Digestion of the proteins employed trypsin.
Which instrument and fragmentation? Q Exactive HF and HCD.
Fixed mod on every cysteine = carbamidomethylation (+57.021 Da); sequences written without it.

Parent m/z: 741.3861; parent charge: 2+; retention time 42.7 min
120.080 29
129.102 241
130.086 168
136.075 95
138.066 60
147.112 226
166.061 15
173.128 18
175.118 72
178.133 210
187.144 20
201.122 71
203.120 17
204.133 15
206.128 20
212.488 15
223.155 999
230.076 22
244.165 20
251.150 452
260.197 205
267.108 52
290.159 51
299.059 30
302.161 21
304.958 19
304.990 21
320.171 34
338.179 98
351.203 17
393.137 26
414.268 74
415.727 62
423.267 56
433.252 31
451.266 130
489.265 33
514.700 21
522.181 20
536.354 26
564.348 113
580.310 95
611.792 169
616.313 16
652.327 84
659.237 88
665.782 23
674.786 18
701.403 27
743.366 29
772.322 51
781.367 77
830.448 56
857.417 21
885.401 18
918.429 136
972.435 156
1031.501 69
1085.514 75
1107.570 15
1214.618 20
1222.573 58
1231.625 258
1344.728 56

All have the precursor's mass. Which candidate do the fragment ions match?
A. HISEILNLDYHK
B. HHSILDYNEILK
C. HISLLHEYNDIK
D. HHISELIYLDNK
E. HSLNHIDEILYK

C; HISLLHEYNDIK.

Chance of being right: 99%
Peaks accounted for: 223.155 [a2], 251.150 [b2], 1231.625 [y10], 129.102 [y1-H2O], 147.112 [y1], 260.197 [y2], 611.792 [b10^2], 130.086 [y1-NH3], 918.429 [y7], 451.266 [b4], 564.348 [b5], 338.179 [b3], 136.075 [imm Y], 652.327 [y5], 781.367 [y6], 201.122 [int IS], 1031.501 [y8], 415.727 [b7^2], 1222.573 [b10], 1344.728 [y11], 423.267 [a4], 830.448 [b7], 267.108 [int HE], 320.171 [b3-H2O], 489.265 [y4], 433.252 [b4-H2O], 701.403 [b6], 393.137 [int YND], 536.354 [a5], 230.076 [int ND], 522.181 [int EYND], 1214.618 [y10-NH3], 173.128 [int IS-CO], 351.203 [b6^2], 616.313 [y10^2], 1107.570 [b9]